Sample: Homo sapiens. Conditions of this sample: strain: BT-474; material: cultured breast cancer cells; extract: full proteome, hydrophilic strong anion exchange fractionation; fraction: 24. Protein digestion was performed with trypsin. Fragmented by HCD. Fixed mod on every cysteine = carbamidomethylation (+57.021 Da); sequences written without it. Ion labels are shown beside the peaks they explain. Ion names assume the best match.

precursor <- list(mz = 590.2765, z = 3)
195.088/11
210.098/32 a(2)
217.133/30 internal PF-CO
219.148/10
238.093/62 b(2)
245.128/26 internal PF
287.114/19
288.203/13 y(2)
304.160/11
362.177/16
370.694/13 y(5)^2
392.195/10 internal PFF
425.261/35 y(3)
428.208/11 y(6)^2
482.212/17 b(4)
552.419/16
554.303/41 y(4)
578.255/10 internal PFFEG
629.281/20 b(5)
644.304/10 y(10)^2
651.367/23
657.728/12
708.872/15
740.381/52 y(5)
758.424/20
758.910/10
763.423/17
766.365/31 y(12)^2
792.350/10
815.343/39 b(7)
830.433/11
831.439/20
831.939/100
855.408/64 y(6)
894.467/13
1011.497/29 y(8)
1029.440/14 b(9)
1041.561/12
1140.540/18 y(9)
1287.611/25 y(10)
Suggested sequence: [+43.0058]-GHPFFEGVDWEHIR (confidence 0.99)
Mods: carbamylation on the N-terminus
Elemental formula: C82H109N23O22
Monoisotopic mass: 1767.8118 Da
Precursor error: -2.3 ppm
Share of listed intensity explained: 63%
Bond coverage: 10 of 13
From protein: Serine/threonine-protein kinase 38-like (STK38L, Q9Y2H1)
Residues: 379-392
Stretches of unproven order: G1-H2, P3-F4, I13-R14